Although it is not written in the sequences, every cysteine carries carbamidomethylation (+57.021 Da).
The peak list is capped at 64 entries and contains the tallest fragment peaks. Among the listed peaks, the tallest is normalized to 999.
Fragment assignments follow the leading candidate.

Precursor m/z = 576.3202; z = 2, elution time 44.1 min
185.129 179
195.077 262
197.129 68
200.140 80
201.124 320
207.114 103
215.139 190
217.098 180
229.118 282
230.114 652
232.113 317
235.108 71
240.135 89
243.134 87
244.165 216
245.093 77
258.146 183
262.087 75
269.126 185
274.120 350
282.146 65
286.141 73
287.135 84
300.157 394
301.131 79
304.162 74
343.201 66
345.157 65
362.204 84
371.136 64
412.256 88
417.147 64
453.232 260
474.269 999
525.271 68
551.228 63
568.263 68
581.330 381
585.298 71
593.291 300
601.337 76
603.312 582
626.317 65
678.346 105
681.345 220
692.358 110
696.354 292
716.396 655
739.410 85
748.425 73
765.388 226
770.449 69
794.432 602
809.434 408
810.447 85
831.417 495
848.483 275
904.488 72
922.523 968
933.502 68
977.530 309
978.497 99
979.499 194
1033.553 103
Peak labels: {"922.52": "y8", "230.11": "b2", "809.43": "y7", "593.29": "b5", "696.35": "y6", "258.15": "y2-18", "692.36": "b6", "678.35": "y6-18", "1033.55": "y9-17", "343.20": "b3"}
Best hit: TQLIDVIAEK + a sodium ion in place of a proton (+21.982 Da) (site open)
Probability correct: 0.90

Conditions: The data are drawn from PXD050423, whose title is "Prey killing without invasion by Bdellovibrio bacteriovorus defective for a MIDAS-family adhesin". The sample: organism: Escherichia coli prey with Bdellovibrio bacteriovorus predator; strain: B. bacteriovorus HD100 Δbd0875 on E. coli S17-1; material: empty bdelloplasts enriched by Percoll gradient; genotype: predator deletion of bd0875 (MIDAS adhesin). Peptides were produced with trypsin as the protease. Mass spectrometer Q Exactive, fragmentation HCD.